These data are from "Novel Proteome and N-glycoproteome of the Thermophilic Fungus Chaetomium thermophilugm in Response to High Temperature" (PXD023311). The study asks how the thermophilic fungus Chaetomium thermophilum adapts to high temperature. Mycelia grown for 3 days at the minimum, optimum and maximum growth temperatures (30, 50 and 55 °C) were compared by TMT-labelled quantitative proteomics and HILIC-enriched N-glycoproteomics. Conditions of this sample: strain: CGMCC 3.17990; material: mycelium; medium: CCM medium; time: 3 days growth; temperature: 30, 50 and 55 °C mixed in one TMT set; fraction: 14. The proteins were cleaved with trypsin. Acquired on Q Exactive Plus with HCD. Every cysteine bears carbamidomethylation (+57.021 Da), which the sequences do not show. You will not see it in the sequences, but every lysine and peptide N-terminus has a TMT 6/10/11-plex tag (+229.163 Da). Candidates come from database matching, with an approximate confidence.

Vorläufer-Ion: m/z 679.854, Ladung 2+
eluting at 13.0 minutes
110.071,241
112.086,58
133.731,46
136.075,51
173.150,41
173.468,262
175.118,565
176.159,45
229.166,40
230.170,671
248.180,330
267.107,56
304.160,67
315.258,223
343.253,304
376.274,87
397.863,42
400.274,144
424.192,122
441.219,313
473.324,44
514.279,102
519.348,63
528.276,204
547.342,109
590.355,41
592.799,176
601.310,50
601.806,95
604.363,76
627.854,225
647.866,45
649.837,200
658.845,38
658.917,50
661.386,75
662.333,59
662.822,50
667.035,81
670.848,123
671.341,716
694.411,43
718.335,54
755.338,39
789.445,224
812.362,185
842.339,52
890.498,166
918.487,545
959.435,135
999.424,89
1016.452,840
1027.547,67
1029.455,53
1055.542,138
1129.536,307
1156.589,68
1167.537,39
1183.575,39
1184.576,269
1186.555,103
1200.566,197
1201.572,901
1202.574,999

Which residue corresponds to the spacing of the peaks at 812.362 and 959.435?
Peak-to-peak difference 147.073; matches phenylalanine (F), residue mass 147.068.

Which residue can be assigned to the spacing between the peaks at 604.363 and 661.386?
That is a gap of 57.023, so it matches glycine (G) (residue mass 57.021).

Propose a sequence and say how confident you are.
LGFGGQEHER (prob. 0.99)

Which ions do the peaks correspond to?
imm. H at 110.071, imm. R-NH3 at 112.086, y1 at 175.118, cleaved tag at 230.170, internal EH at 267.107, y2 at 304.160, a1 at 315.258, b1 at 343.253, b2 at 400.274, y3-NH3 at 424.192, y3 at 441.219, a3 at 519.348, b8^2+ at 528.276, b3 at 547.342, b9^2+ at 592.799, b4 at 604.363, b5 at 661.386, p-H2O^2+ at 670.848, p-NH3^2+ at 671.341, y6 at 755.338, b6 at 789.445, y7 at 812.362, b7 at 918.487, y8 at 959.435, y9-NH3 at 999.424, y9 at 1016.452, a8 at 1027.547, b8 at 1055.542, a9 at 1156.589, b9 at 1184.576

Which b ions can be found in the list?
b1, b2, b3, b4, b5, b6, b7, b8 and b9.